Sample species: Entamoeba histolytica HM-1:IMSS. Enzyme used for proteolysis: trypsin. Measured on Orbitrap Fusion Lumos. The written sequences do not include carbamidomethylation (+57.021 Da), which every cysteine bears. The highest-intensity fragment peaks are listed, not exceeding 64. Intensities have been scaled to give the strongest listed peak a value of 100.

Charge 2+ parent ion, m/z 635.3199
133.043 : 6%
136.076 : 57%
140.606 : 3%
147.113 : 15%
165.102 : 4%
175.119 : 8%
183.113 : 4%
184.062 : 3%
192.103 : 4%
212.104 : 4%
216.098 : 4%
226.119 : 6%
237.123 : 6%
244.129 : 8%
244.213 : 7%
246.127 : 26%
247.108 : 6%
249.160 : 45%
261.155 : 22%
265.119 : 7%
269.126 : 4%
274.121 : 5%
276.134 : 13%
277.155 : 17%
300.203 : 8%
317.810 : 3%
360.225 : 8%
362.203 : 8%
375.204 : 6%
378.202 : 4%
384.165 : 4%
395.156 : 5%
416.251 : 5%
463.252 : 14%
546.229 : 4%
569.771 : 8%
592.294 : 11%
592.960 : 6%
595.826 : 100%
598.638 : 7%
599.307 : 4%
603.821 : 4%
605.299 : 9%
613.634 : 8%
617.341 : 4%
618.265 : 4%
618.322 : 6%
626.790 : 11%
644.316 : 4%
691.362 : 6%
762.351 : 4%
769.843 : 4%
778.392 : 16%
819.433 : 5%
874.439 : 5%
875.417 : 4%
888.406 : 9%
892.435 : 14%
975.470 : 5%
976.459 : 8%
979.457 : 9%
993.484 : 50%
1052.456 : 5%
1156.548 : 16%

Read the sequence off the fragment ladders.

With a charge of 2+, the precursor at m/z 635.3199 amounts to 1268.625 Da as a neutral molecule.

y series, C-terminal residue first, counted from water plus a proton (19.018):
y1 147.113: +128.095 = K
y2 261.155: +114.042 = N
y3 362.203: +101.048 = T
y4 463.252: +101.049 = T
y5 592.294: +129.042 = E
y6 691.362: +99.068 = V
y7 778.392: +87.030 = S
y8 892.435: +114.043 = N
y9 993.484: +101.049 = T
y10 1156.548: +163.064 = Y
What remains between the final y ion and the whole peptide (MH+)? 113.08 = L/I

b series from the N-terminal end, starting value H+ (1.007):
b2 277.155: +276.148 = possibly L/I + Y (order not shown)
b3 378.202: +101.047 = T

Peptide: IYTNSVETTNK | calculated mass: 1268.625 Da. These steps cannot tell L from I.

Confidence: 99%
Interpreted peaks: 136.076 Y immonium, 147.113 y1, 216.098 internal TN, 237.123 internal YT-CO, 244.129 y2-NH3, 247.108 internal YT-H2O, 249.160 a2, 261.155 y2, 265.119 internal YT, 277.155 b2, 362.203 y3, 378.202 b3, 463.252 y4, 569.771 y10-H2O++, 592.294 y5, 691.362 y6, 778.392 y7, 875.417 y8-NH3, 892.435 y8, 975.470 y9-H2O, 976.459 y9-NH3, 993.484 y9, 1156.548 y10